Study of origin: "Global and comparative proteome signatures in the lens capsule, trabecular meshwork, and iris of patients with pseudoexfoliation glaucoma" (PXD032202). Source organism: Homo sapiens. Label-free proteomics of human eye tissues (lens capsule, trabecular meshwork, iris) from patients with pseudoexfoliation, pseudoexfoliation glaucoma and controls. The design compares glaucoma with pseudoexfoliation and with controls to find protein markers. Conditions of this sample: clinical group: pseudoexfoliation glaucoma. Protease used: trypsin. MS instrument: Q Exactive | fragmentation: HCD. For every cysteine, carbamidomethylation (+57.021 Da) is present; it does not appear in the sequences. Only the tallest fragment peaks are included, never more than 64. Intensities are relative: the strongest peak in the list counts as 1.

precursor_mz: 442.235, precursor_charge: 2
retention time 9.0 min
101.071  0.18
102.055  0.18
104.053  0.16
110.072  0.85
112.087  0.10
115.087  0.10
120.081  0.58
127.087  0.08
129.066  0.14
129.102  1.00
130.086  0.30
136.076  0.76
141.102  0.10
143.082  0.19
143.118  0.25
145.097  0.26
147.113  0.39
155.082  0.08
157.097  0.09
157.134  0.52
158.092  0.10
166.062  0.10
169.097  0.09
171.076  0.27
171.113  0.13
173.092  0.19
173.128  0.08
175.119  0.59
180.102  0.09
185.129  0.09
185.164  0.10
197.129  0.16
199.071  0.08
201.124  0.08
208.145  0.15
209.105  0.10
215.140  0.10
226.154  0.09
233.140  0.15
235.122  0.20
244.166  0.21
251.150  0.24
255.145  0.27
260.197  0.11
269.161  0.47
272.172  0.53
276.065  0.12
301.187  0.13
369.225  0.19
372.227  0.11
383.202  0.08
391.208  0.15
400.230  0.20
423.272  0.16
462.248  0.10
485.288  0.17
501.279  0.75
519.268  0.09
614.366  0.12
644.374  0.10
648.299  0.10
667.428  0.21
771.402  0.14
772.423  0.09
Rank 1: TGVEPGARP
Estimated confidence: 25%
Runners-up: GLEPSGAPR (prob. 20%); none of these (prob. 55%)
Precursor neutral mass: 882.455 Da
Peak annotations, assuming the first:
102.055,imm. E
112.087,imm. R-NH3
255.145,y2-NH3
272.172,y2
383.202,y4-NH3
400.230,y4